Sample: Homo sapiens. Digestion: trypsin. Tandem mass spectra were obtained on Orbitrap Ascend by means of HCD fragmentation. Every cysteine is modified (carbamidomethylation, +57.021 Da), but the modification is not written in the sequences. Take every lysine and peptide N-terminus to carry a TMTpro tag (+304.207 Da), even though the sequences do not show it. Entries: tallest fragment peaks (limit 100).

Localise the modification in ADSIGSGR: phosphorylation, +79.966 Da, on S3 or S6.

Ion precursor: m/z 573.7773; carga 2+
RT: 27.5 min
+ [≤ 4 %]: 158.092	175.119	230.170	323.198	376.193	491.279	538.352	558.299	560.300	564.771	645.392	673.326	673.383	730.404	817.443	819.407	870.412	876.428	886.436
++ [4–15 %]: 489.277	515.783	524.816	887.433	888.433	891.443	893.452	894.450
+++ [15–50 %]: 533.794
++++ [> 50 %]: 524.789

It is on S3, making the peptide ADS[Phospho]IGSGR. Judged by y4 at 376.193 and y5 at 489.277, the fit is to S3 and not to S6.

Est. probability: 99%
Interpreted peaks:
- 175.119: y1
- 376.193: y4
- 489.277: y5
- 491.279: b2
- 158.092: y1-NH3
- 558.299: y6-H3PO4
- 673.326: y7-H3PO4
- 560.300: b3-H3PO4
- 673.383: b4-H3PO4
- 730.404: b5-H3PO4
- 817.443: b6-H3PO4
- 524.789: precursor-H3PO4++
- 564.771: precursor-H2O++